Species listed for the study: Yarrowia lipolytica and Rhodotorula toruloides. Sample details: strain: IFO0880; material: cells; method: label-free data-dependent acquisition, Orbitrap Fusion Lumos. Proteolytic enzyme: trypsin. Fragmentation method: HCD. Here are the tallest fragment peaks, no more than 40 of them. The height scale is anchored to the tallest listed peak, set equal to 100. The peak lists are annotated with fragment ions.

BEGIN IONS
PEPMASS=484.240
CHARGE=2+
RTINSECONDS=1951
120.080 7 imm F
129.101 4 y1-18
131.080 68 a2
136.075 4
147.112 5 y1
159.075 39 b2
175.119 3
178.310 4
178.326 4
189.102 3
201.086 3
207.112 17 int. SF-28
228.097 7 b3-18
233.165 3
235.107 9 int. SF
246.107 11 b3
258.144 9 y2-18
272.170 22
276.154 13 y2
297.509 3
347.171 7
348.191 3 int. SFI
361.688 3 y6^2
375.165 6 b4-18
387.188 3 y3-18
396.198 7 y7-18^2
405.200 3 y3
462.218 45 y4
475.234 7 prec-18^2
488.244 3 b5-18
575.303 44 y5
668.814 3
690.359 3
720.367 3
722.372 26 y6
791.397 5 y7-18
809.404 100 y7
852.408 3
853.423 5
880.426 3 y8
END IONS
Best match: SASFIGEEK (prob. 99%)
Formula: C42H66N10O16
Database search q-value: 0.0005
Protein: BY PROTMAP: gi|472587567|gb|EMS25063.1| DUF250 domain contaning protein [Rhodosporidium toruloides NP11] gi|647398616|emb|CDR42678.1| RHTO0S07e02872g1_1 [Rhodosporidium toruloides] (FGENESH: predicted gene_7.62, A0A0K3CKU0)
Location: 370-378
Taxon: Rhodotorula toruloides
Termini: one end was not made by the enzyme
Order not shown by the fragments: none